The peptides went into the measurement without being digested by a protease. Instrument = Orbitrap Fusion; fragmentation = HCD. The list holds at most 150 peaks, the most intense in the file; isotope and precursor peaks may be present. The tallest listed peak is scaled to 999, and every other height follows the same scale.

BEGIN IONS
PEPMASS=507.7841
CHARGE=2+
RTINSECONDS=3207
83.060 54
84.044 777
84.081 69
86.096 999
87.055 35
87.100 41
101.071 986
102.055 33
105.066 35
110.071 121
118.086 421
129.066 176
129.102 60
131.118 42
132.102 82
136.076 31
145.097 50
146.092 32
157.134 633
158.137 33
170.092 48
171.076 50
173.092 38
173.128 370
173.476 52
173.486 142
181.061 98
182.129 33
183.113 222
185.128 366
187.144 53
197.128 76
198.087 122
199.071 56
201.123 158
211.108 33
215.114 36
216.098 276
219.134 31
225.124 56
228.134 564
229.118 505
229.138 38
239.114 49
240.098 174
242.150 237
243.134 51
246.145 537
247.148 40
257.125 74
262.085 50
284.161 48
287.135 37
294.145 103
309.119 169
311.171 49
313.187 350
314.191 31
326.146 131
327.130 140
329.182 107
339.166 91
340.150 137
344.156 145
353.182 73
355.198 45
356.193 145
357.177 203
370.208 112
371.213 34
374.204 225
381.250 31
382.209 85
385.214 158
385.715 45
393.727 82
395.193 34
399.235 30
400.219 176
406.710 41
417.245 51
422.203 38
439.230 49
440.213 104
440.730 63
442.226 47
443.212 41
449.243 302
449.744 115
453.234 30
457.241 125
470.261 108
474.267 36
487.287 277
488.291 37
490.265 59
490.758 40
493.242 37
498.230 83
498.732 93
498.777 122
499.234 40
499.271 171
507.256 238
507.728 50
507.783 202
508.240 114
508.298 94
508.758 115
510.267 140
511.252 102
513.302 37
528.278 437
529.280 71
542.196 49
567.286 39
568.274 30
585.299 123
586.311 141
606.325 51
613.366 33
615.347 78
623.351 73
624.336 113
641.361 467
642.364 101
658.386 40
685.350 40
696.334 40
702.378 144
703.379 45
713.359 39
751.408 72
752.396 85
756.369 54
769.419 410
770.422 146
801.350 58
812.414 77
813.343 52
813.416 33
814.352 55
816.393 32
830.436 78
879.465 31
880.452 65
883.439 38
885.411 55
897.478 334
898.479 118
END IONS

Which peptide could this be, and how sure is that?
ALQSQLQQV [high]

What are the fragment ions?
118.086 y1; 246.145 y2; 374.204 y3; 487.287 y4; 615.347 y5; 702.378 y6; 830.436 y7; 185.128 b2; 313.187 b3; 400.219 b4; 528.278 b5; 641.361 b6; 769.419 b7; 897.478 b8; 228.134 y2-H2O; 229.118 y2-NH3; 356.193 y3-H2O; 357.177 y3-NH3; 470.261 y4-NH3; 685.350 y6-NH3; 382.209 b4-H2O; 510.267 b5-H2O; 511.252 b5-NH3; 623.351 b6-H2O; 624.336 b6-NH3; 751.408 b7-H2O; 752.396 b7-NH3; 879.465 b8-H2O; 880.452 b8-NH3; 157.134 a2; 613.366 a6; 498.777 parent-H2O^2+; 499.271 parent-NH3^2+; 507.783 parent^2+; 198.087 int QS-H2O; 216.098 int QS; 242.150 int LQ; 257.125 int QQ; 311.171 int LQS-H2O; 326.146 int QSQ-H2O; 329.182 int LQS; 344.156 int QSQ; 370.208 int QLQ; 457.241 int LQSQ; 84.044 imm Q-NH3; 86.096 imm L/I; 101.071 imm Q; 87.100 imm L/I M+1; 158.137 a2 M+1; 229.138 y2-H2O M+1; 247.148 y2 M+1; 314.191 b3 M+1; 371.213 int QLQ M+1; 488.291 y4 M+1; 529.280 b5 M+1; 642.364 b6 M+1; 703.379 y6 M+1; 770.422 b7 M+1; 898.479 b8 M+1

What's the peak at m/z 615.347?
The identity of the m/z 615.347 peak is y5: the last 5 residues (QLQQV), charge 1+.

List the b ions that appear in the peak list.
b2, b3, b4, b5, b6, b7 and b8.

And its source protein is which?
Golgin subfamily A member 3 (GOLGA3, Q08378), residues 542 to 550.